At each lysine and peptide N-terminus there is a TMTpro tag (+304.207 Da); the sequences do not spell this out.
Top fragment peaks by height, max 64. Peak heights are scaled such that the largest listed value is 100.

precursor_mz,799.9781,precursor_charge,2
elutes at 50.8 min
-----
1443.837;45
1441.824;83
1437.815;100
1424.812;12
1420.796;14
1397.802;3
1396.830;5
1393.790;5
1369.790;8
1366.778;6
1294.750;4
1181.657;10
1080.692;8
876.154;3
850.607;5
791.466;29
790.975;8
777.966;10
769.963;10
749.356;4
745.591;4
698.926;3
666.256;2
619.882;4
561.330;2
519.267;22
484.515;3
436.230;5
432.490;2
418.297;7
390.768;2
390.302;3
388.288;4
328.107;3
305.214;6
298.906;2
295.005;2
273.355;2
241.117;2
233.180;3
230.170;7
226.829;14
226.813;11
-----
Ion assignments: 519.267 y4+; 749.356 y6+; 1181.657 y7+; 418.297 b1+; 850.607 b2+; 1080.692 b4+; 619.882 b6++; 390.302 a1+; 790.975 precursor-H2O++; 791.466 precursor-NH3++; 305.214 intact tag
Potential peptides:
1. IKTETGWR: 98%
PTMs: only the fixed ones
Calculated mass: 1597.9437 Da
Matched intensity: 22%
Residues the ladder does not order: T3-E4, T5-G6, W7-R8

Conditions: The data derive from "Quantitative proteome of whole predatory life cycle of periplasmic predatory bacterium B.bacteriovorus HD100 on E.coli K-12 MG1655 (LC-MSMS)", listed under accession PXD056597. Sample origin: Bdellovibrio bacteriovorus HD100. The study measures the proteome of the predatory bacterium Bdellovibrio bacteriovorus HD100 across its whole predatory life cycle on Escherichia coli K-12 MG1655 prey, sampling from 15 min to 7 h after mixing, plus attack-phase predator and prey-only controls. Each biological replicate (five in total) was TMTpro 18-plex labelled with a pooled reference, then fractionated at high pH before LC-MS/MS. Sample details: strain: HD100 and K-12 MG1655; material: cell pellet; genotype: wild type; medium: Ca/HEPES buffer. Proteins were proteolysed with trypsin. Recorded on Orbitrap Fusion Lumos.